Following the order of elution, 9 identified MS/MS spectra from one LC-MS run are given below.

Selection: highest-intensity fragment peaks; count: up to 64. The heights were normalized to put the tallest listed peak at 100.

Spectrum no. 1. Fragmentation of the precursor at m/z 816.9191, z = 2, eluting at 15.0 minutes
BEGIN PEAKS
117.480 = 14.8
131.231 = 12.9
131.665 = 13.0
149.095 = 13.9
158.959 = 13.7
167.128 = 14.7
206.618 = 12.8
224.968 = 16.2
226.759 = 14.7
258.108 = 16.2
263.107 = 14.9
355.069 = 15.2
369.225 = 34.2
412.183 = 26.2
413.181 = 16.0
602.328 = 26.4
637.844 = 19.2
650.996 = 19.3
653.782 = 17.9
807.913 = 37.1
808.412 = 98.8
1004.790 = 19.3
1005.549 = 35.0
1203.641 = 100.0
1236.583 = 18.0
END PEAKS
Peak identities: 369.225 (y3) | 1005.549 (y9) | 1203.641 (y11) | 602.328 (y11^2) | 637.844 (y12^2) | 258.108 (b2) | 412.183 (b4-H2O) | 807.913 (precursor-H2O^2) | 808.412 (precursor-NH3^2)
Peptide: QETAPTPGQPEKPPR
Certainty: fairly confident
Next best: none
Precursor error: -1.9 ppm
Share of listed intensity explained: 61%
Protein's organism: Paracoccus denitrificans
Residues the ladder does not order: Q1-E2, P5-T6, P7-K12, P13-R15

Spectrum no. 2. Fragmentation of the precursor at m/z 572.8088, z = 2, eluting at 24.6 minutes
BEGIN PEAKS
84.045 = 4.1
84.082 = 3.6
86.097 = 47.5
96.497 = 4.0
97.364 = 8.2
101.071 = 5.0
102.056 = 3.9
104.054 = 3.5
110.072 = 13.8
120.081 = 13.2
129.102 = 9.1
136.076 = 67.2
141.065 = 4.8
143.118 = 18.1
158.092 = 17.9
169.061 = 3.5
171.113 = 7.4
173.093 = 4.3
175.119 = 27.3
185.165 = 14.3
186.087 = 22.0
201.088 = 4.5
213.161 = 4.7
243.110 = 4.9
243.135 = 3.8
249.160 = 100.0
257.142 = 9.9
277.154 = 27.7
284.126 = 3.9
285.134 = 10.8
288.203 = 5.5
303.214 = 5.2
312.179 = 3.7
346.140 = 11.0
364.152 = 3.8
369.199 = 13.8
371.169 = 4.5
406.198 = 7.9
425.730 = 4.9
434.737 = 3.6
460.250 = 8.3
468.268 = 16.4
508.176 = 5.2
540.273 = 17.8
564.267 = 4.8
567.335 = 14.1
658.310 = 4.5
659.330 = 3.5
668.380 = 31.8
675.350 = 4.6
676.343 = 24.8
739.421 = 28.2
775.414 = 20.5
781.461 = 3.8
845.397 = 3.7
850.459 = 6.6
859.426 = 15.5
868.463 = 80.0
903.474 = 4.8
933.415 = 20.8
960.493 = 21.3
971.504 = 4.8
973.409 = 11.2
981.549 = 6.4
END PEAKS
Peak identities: 175.119 (y1) | 312.179 (y2) | 369.199 (y3) | 468.268 (y4) | 567.335 (y5) | 668.380 (y6) | 739.421 (y7) | 868.463 (y8) | 434.737 (y8^2) | 981.549 (y9) | 277.154 (b2) | 406.198 (b3) | 158.092 (y1-NH3) | 850.459 (y8-H2O) | 425.730 (y8-H2O^2) | 249.160 (a2) | 173.093 (internal-AT) | 201.088 (internal-EA) | 243.135 (internal-IE) | 84.045 (immonium E-H2O) | 86.097 (immonium L/I) | 102.056 (immonium E) | 110.072 (immonium H) | 136.076 (immonium Y)
Peptide: YIEATVVGHR
Certainty: confident
Next best: none
Precursor error: -0.5 ppm
Share of listed intensity explained: 60%
Protein's organism: Paracoccus denitrificans
Residues the ladder does not order: none

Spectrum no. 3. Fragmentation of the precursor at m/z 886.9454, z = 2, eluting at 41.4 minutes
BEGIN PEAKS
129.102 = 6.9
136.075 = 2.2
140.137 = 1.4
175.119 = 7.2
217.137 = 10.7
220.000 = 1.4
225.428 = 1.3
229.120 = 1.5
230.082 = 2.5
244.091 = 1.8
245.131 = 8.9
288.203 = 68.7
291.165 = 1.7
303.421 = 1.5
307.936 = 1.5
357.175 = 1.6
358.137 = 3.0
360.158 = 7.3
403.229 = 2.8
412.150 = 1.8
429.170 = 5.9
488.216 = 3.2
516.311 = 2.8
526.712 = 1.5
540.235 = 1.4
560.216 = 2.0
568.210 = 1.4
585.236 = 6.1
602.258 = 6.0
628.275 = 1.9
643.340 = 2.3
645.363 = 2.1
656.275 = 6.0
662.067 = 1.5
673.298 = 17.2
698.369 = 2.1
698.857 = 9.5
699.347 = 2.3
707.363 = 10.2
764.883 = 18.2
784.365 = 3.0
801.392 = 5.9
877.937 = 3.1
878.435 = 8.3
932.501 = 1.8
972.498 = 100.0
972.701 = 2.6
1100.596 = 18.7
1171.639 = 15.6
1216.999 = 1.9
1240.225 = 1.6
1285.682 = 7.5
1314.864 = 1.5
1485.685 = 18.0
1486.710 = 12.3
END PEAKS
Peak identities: 175.119 (y1) | 288.203 (y2) | 403.229 (y3) | 516.311 (y4) | 645.363 (y5) | 972.498 (y8) | 1100.596 (y9) | 1171.639 (y10) | 1285.682 (y11) | 643.340 (y11^2) | 707.363 (y12^2) | 764.883 (y13^2) | 245.131 (b2) | 360.158 (b3) | 488.216 (b4) | 602.258 (b5) | 673.298 (b6) | 801.392 (b7) | 1485.685 (b13) | 698.369 (y12-H2O^2) | 698.857 (y12-NH3^2) | 585.236 (b5-NH3) | 656.275 (b6-NH3) | 784.365 (b7-NH3) | 217.137 (a2) | 877.937 (precursor-H2O^2) | 878.435 (precursor-NH3^2) | 229.120 (internal-LD) | 244.091 (internal-DQ) | 357.175 (internal-LDQ) | 358.137 (internal-DQN) | 429.170 (internal-DQNA)
Peptide: MLDQNAKPTEEIDLR
Certainty: confident
Next best: none
Precursor error: -0.7 ppm
Share of listed intensity explained: 87%
Protein's organism: Paracoccus denitrificans
Residues the ladder does not order: M1-L2, P8-E10

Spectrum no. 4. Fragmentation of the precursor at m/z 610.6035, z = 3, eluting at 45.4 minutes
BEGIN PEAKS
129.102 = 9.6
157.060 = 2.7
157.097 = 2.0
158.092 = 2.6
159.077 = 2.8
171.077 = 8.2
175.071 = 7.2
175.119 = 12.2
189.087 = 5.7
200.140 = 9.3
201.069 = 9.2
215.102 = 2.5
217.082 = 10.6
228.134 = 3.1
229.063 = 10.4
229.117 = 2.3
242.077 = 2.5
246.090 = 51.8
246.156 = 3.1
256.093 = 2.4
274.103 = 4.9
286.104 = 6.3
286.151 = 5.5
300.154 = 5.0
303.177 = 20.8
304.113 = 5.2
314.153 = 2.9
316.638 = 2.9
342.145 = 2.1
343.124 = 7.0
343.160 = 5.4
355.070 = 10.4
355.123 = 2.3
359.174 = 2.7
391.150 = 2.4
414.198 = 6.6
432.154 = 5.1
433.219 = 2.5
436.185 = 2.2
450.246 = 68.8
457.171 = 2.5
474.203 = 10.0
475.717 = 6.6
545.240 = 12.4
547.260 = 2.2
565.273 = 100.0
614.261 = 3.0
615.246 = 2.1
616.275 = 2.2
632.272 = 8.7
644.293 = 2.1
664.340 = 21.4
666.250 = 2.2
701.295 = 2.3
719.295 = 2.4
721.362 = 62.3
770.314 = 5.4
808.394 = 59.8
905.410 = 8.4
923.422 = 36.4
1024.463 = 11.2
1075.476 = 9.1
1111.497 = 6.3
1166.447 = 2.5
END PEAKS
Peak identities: 175.119 (y1) | 246.156 (y2) | 303.177 (y3) | 450.246 (y4) | 565.273 (y5) | 664.340 (y6) | 721.362 (y7) | 808.394 (y8) | 923.422 (y9) | 1024.463 (y10) | 1111.497 (y11) | 246.090 (b2) | 359.174 (b3) | 474.203 (b4) | 545.240 (b5) | 632.272 (b6) | 719.295 (b7) | 158.092 (y1-NH3) | 286.151 (y3-NH3) | 433.219 (y4-NH3) | 547.260 (y5-H2O) | 905.410 (y9-H2O) | 229.063 (b2-NH3) | 342.145 (b3-NH3) | 457.171 (b4-NH3) | 614.261 (b6-H2O) | 615.246 (b6-NH3) | 701.295 (b7-H2O) | 129.102 (internal-GV-CO) | 157.060 (internal-SS-H2O) | 157.097 (internal-GV) | 159.077 (internal-AS) | 171.077 (internal-ST-H2O) | 175.071 (internal-SS) | 189.087 (internal-ST) | 200.140 (internal-NI-CO) | 215.102 (internal-VD) | 217.082 (internal-TD) | 228.134 (internal-NI) | 229.117 (internal-ID) | 256.093 (internal-DAS-H2O) | 274.103 (internal-DAS) | 286.104 (internal-STD-H2O) | 300.154 (internal-IDA) | 304.113 (internal-STD) | 343.160 (internal-NID) | 414.198 (internal-NIDA)
Peptide: MNIDASSSTDSGVDFGAR
Certainty: confident
Next best: none
Precursor error: -0.6 ppm
Share of listed intensity explained: 89%
Protein's organism: Paracoccus denitrificans
Residues the ladder does not order: M1-N2

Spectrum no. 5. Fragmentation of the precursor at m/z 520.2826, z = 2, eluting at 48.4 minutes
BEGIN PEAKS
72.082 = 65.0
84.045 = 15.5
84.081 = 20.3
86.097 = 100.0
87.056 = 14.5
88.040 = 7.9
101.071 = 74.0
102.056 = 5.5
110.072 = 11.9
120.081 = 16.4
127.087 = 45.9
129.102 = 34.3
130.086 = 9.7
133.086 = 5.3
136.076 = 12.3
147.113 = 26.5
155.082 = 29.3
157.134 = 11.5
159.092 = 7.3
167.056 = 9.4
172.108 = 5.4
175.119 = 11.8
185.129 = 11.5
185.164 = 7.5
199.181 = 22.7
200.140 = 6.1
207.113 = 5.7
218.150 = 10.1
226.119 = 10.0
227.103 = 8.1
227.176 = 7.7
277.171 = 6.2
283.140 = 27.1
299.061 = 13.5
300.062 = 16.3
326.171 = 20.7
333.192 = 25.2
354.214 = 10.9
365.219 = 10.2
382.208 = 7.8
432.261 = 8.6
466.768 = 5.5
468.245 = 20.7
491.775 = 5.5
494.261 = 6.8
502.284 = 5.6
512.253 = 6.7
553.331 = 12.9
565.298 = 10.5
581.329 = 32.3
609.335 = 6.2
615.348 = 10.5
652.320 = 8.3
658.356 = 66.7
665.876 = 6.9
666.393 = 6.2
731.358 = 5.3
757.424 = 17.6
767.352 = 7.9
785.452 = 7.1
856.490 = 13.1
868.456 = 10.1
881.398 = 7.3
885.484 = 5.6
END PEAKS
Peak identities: 147.113 (y1) | 333.192 (y2) | 432.261 (y3) | 658.356 (y5) | 757.424 (y6) | 885.484 (y7) | 491.775 (y8^2) | 155.082 (b2) | 283.140 (b3) | 382.208 (b4) | 129.102 (y1-H2O) | 130.086 (y1-NH3) | 868.456 (y7-NH3) | 127.087 (a2) | 354.214 (a4) | 326.171 (internal-VPE) | 512.253 (internal-PEVW) | 72.082 (immonium V) | 84.045 (immonium E-H2O) | 84.081 (immonium K-NH3) | 101.071 (immonium Q) | 102.056 (immonium E) | 159.092 (immonium W)
Peptide: GPQVPEVWK
Certainty: confident
Next best: none
Precursor error: +0.8 ppm
Share of listed intensity explained: 51%
Protein's organism: Paracoccus denitrificans
Residues the ladder does not order: P5-E6

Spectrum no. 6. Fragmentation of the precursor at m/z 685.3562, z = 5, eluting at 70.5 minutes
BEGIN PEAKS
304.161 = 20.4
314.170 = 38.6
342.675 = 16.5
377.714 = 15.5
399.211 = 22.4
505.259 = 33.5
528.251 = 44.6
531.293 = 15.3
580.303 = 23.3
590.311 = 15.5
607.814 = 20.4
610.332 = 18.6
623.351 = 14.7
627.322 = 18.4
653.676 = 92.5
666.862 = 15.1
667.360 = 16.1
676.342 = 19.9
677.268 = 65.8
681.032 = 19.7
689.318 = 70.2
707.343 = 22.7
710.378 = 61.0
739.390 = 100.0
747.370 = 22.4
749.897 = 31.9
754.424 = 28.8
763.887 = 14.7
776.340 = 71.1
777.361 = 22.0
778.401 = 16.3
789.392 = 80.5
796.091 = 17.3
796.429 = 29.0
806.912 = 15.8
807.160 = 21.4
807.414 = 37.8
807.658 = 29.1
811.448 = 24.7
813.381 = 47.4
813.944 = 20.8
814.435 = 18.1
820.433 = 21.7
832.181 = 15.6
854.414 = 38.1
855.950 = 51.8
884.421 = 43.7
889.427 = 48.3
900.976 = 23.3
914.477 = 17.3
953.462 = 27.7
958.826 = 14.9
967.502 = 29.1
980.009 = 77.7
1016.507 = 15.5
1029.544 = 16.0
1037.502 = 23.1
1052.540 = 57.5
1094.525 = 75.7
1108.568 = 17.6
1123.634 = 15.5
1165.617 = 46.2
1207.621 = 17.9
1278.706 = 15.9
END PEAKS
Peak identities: 399.211 (y3) | 528.251 (y4) | 627.322 (y5) | 342.675 (y6^2) | 813.381 (y7) | 884.421 (y8) | 900.976 (y17^2) | 980.009 (y19^2) | 653.676 (y19^3) | 1029.544 (y20^2) | 710.378 (y21^3) | 1108.568 (y22^2) | 739.390 (y22^3) | 796.091 (y24^3) | 314.170 (b3) | 304.161 (b6^2) | 1037.502 (b10) | 1094.525 (b11) | 1207.621 (b12) | 796.429 (y24^3 isotope)
Peptide: VVDVHGPEGFGLSAVGTGHLRPATALAEGVESHR
Certainty: fairly confident
Next best: none
Precursor error: -1.3 ppm
Share of listed intensity explained: 39%
Protein's organism: Paracoccus denitrificans
Residues the ladder does not order: V1-D3, V4-G6, P7-F10, G16-T17, G18-L26, S32-R34

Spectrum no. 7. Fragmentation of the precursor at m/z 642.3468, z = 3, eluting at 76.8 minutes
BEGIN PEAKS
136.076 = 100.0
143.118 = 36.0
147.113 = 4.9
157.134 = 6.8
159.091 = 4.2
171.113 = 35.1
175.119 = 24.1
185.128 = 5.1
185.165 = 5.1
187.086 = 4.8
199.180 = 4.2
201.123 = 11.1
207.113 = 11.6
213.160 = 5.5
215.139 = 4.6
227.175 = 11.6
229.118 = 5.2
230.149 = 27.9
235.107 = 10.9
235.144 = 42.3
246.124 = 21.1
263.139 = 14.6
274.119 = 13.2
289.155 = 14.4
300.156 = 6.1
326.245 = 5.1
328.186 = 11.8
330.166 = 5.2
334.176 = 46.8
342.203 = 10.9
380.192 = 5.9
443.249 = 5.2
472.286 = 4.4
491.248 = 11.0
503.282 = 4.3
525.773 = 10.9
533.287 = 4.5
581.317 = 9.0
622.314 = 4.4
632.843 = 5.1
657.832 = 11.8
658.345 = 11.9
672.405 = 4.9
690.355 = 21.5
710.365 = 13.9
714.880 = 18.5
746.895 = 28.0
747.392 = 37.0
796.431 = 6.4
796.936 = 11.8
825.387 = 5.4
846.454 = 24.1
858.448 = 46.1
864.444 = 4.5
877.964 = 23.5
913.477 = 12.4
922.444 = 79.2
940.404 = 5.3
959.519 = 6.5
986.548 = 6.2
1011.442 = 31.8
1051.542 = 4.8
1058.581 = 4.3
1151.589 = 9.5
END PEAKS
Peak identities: 175.119 (y1) | 710.365 (y6) | 825.387 (y7) | 922.444 (y8) | 525.773 (y9^2) | 1151.589 (y10) | 632.843 (y11^2) | 690.355 (y12^2) | 746.895 (y13^2) | 796.431 (y14^2) | 877.964 (y15^2) | 913.477 (y16^2) | 171.113 (b2) | 334.176 (b3) | 858.448 (y8-CH4SO) | 986.548 (b9-NH3) | 143.118 (a2) | 157.134 (internal-LA-CO) | 185.128 (internal-LA) | 185.165 (internal-VL-CO) | 201.123 (internal-LD-CO) | 207.113 (internal-AY-CO) | 213.160 (internal-VL) | 215.139 (internal-LT) | 229.118 (internal-LD) | 230.149 (internal-TK) | 235.107 (internal-AY) | 235.144 (internal-YV-CO) | 263.139 (internal-YV) | 328.186 (internal-VLD) | 330.166 (internal-DLT) | 342.203 (internal-LDL) | 443.249 (internal-LDLT) | 491.248 (internal-YVLD) | 136.076 (immonium Y) | 747.392 (y13^2 isotope) | 796.936 (y14^2 isotope)
Peptide: VAYVLDLTKPDGM[Oxidation]FLAR
Certainty: confident
Next best: none
Precursor error: +3.0 ppm
Share of listed intensity explained: 75%
Protein's organism: Paracoccus denitrificans
Residues the ladder does not order: G12-A16

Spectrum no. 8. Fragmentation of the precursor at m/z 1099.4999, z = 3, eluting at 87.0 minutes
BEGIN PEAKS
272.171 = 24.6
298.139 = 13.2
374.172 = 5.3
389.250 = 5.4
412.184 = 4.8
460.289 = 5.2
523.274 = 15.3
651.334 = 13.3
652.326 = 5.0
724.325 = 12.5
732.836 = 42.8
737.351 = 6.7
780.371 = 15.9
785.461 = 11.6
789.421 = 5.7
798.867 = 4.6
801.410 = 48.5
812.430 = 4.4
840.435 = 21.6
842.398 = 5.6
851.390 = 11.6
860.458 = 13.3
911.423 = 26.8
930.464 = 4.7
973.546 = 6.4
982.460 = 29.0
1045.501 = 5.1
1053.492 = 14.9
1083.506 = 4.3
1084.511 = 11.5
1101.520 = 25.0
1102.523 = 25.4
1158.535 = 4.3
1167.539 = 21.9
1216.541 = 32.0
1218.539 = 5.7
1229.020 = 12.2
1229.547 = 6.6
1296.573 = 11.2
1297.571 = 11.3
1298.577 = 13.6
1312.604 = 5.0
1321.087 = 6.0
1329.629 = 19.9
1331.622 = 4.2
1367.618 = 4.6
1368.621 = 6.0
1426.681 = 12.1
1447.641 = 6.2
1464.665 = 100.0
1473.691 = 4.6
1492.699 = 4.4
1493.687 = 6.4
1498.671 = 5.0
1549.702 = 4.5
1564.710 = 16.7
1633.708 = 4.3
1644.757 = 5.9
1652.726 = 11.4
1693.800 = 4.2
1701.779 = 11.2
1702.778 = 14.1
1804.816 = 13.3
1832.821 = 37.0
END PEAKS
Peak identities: 272.171 (y2) | 523.274 (y5) | 651.334 (y6) | 780.371 (y7) | 911.423 (y8) | 982.460 (y9) | 1053.492 (y10) | 1167.539 (y11) | 1296.573 (y12) | 1367.618 (y13) | 1464.665 (y14) | 732.836 (y14^2) | 1652.726 (y16) | 1229.020 (y23^2) | 1297.571 (y24^2) | 840.435 (b8) | 1426.681 (b13) | 1644.757 (b15) | 1701.779 (b16) | 851.390 (b16^2) | 1832.821 (b17) | 1447.641 (y14-NH3) | 724.325 (y14-NH3^2) | 842.398 (b16-H2O^2) | 298.139 (internal-PAE) | 412.184 (internal-PAEN) | 1368.621 (y13 isotope) | 1702.778 (b16 isotope)
Peptide: AQGFSVLHPMGWDAFGMPAENAAMEQGGHPR
Certainty: confident
Next best: none
Precursor error: +0.9 ppm
Share of listed intensity explained: 59%
Protein's organism: Paracoccus denitrificans
Residues the ladder does not order: A1-L7, P9-D13, A14-F15, G27-H29, P30-R31

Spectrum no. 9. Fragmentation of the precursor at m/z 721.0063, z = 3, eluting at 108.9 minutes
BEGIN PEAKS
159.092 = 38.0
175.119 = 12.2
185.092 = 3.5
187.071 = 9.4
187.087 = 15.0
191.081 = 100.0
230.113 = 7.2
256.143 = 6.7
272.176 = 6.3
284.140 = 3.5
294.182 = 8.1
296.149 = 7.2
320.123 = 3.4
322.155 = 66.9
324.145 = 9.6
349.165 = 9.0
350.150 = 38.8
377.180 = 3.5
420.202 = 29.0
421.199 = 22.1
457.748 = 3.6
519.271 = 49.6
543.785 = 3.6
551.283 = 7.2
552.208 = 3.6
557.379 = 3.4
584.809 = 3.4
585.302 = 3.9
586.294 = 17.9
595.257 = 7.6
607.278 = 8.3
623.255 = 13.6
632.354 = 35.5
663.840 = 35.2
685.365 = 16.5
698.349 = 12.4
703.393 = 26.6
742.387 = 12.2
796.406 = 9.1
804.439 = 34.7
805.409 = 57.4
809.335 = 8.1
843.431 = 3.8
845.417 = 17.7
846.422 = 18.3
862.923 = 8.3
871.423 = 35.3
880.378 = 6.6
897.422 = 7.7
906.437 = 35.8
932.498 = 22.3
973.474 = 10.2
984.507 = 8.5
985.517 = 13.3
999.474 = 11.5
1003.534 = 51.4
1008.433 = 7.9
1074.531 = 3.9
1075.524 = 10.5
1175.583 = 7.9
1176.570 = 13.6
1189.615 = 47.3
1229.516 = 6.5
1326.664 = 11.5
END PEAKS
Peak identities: 175.119 (y1) | 349.165 (y3) | 420.202 (y4) | 519.271 (y5) | 632.354 (y6) | 703.393 (y7) | 804.439 (y8) | 932.498 (y9) | 1003.534 (y10) | 1189.615 (y11) | 1326.664 (y12) | 663.840 (y12^2) | 805.409 (y14^2) | 862.923 (y15^2) | 906.437 (y16^2) | 999.474 (y17^2) | 350.150 (b2) | 552.208 (b4) | 1229.516 (b9) | 457.748 (y9-H2O^2) | 985.517 (y10-H2O) | 796.406 (y14-H2O^2) | 897.422 (y16-H2O^2) | 322.155 (a2) | 230.113 (internal-QT) | 256.143 (internal-PW-CO) | 284.140 (internal-PW) | 296.149 (internal-WH-CO) | 324.145 (internal-WH) | 421.199 (internal-PWH) | 607.278 (internal-PWHW) | 159.092 (immonium W)
Peptide: YWSDPWHWAQTAIVAACR
Certainty: fairly confident
Next best: none
Protein's organism: Paracoccus denitrificans
Probable second peptide in the scan: RSDGGLVGELTTQFFEQFK (3+, m/z 720.36): 294.182 (y2) | 551.283 (y4) | 586.294 (b6) | 685.365 (b7) | 698.349 (y5) | 742.387 (b8) | 845.417 (y6) | 871.423 (b9) | 973.474 (y7) | 984.507 (b10) | 1074.531 (y8)

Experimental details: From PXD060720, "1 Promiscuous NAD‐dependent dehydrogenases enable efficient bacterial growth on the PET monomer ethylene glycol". The sample analysed here came from Paracoccus denitrificans SD1. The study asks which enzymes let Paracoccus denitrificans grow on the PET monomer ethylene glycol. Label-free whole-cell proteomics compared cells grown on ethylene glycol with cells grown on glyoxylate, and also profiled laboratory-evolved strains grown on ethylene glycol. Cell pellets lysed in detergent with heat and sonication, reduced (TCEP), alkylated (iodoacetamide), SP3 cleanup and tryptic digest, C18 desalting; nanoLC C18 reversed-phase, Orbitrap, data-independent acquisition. For digestion, trypsin was used. Fragmentation: HCD; instrument: Orbitrap Exploris 480.